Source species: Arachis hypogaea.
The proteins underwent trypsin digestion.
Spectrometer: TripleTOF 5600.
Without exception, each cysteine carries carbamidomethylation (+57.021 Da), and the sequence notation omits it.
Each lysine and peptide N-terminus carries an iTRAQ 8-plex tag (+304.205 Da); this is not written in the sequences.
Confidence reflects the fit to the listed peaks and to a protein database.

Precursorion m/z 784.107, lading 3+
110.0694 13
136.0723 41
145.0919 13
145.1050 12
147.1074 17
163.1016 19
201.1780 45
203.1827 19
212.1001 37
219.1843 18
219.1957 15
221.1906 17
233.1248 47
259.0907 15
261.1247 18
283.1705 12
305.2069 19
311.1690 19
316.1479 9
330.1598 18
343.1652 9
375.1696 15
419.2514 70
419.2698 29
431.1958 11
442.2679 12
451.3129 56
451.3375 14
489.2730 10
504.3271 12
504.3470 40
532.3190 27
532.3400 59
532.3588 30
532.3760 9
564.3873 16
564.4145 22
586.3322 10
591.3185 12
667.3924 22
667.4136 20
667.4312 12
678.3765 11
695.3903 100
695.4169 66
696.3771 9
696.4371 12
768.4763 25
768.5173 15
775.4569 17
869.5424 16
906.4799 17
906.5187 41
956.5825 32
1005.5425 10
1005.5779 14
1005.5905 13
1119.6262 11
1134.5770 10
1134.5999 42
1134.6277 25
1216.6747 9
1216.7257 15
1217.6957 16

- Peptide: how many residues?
  It contains 15 residues.

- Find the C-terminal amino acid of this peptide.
  It is lysine (K).

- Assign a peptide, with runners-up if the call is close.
  NLYPNVEPYSTGFLK
Match confidence: very strong
Could also be: n/a

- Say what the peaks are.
  695.3903 (b3), 419.2514 (b1), 532.3400 (b2), 451.3129 (y1), 1134.5999 (b7), 136.0723 (imm. Y), 504.3470 (a2), 956.5825 (y6), 768.4763 (y4), 667.4136 (a3), 311.1690 (internal-PNV), 906.4799 (b5), 564.3873 (y2), 869.5424 (y5), 1005.5779 (b6), 678.3765 (b3-NH3), 1119.6262 (y7), 1216.6747 (y8)

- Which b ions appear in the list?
  b1, b2, b3, b5, b6 and b7.

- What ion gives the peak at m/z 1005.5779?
  The peak at m/z 1005.5779 is b6: the first 6 residues (NLYPNV), charge 1+.

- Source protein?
  Proline iminopeptidase (Ahy_B10g100816, A0A444WXU4), residues 88 to 102.